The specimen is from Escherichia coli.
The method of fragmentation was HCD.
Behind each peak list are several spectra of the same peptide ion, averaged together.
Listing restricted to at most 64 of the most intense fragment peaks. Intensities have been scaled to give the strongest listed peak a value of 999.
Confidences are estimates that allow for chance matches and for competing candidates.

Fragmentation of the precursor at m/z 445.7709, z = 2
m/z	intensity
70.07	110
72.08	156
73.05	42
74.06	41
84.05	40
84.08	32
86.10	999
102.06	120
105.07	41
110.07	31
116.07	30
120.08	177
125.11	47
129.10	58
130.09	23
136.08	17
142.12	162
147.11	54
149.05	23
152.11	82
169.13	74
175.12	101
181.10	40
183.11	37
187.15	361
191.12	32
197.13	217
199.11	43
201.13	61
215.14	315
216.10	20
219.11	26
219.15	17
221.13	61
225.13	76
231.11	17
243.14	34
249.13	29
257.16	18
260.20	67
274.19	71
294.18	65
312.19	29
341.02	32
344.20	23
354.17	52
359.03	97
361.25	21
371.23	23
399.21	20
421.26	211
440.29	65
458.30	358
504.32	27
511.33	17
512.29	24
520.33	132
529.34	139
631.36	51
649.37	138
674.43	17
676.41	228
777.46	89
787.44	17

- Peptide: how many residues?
  A total of 8 residues.

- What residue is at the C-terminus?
  K, lysine.

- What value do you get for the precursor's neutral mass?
  889.527 Da = 2 × (m/z − 1.00728).

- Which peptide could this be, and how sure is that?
  LTFAPTLK
Assignment confidence: high, 99%
Alternative assignments: none in contention

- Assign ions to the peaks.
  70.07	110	Imm-P
72.08	156	?
73.05	42	?
74.06	41	Imm-T
84.05	40	?
84.08	32	Imm-K-NH3
86.10	999	Imm-L/I
102.06	120	?
105.07	41	?
110.07	31	?
116.07	30	?
120.08	177	Imm-F
125.11	47	?
129.10	58	y1-H2O
130.09	23	y1-NH3
136.08	17	?
142.12	162	?
147.11	54	y1
149.05	23	?
152.11	82	?
169.13	74	?
175.12	101	?
181.10	40	PT-H2O internal
183.11	37	?
187.15	361	a2
191.12	32	FA-CO internal
197.13	217	b2-H2O
199.11	43	PT internal
201.13	61	?
215.14	315	b2
216.10	20	?
219.11	26	FA internal
219.15	17	?
221.13	61	TF-CO internal
225.13	76	?
231.11	17	TF-H2O internal
243.14	34	?
249.13	29	TF internal
257.16	18	?
260.20	67	y2
274.19	71	?
294.18	65	PTL-H2O internal
312.19	29	PTL internal
341.02	32	?
344.20	23	b3-H2O
354.17	52	?
359.03	97	?
361.25	21	y3
371.23	23	?
399.21	20	?
421.26	211	?
440.29	65	y4-H2O
458.30	358	y4
504.32	27	?
511.33	17	y5-H2O
512.29	24	b5-H2O
520.33	132	?
529.34	139	y5
631.36	51	?
649.37	138	?
674.43	17	?
676.41	228	y6
777.46	89	y7
787.44	17	?

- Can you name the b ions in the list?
  b2.